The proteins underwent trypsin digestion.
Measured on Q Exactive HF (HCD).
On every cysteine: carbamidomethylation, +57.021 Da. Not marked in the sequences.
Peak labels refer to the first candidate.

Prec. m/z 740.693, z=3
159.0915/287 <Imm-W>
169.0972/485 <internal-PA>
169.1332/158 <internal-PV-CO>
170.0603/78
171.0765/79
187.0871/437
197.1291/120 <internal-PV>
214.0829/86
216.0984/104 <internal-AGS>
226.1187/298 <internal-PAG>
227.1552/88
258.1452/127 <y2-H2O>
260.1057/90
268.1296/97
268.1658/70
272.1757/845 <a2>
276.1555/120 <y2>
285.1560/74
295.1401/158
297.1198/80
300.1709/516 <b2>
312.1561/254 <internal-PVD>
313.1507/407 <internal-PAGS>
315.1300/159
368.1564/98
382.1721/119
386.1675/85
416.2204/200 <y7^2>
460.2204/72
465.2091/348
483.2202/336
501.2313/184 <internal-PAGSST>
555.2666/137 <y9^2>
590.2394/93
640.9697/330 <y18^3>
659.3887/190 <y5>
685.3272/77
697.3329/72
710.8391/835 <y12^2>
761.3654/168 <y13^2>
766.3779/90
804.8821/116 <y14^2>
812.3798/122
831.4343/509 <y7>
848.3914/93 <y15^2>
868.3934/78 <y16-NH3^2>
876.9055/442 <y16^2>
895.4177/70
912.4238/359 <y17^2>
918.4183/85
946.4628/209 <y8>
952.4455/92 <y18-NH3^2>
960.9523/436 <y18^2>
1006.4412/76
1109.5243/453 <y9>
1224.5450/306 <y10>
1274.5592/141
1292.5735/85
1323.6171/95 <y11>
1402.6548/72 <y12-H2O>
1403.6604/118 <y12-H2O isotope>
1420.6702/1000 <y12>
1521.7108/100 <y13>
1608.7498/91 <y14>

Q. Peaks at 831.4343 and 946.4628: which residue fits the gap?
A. The peaks are 115.0285 apart, matching aspartate (D) with residue mass 115.0269.

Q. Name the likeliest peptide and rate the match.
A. LWPAGSSTPVDYDGDRNLEK
Match probability: 99%